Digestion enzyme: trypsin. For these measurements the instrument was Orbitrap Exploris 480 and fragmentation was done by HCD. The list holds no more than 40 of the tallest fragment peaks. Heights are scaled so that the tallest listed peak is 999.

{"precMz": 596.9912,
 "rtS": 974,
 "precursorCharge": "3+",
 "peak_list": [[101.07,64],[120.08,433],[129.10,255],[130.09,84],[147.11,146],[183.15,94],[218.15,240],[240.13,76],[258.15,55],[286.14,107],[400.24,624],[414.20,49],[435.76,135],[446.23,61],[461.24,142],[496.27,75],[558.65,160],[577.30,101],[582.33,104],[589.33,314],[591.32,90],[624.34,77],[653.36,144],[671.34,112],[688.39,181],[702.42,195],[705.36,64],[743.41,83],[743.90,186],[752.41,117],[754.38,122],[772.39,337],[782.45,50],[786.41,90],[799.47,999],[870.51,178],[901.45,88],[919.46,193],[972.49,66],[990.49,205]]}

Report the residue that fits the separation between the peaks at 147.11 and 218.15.
Difference 71.04, in line with alanine (A) (residue mass 71.04).

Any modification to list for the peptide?
Negative.

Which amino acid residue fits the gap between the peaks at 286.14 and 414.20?
Between the peaks lies a gap of 128.06, matching glutamine (Q), for which the residue mass is 128.06.

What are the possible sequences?
DGIQKETFAPIKNEAK
Confidence: 99%
Not ruled out: none found

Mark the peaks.
ion	m/z
imm Q	101.07
imm F	120.08
y1-H2O+	129.10
y1-NH3+	130.09
y1+	147.11
y2+	218.15
a3+	258.15
b3+	286.14
y7++	400.24
b4+	414.20
y8++	435.76
y4+	461.24
y15+++	558.65
int. PIKNE	582.33
y5+	589.33
precursor-NH3+++	591.32
y11++	624.34
int. PIKNEA	653.36
b6+	671.34
y12++	688.39
y6+	702.42
y13-H2O++	743.41
y13-NH3++	743.90
y13++	752.41
b7-H2O+	754.38
b7+	772.39
y7-NH3+	782.45
b14++	786.41
y7+	799.47
y8+	870.51
b8-H2O+	901.45
b8+	919.46
b9+	990.49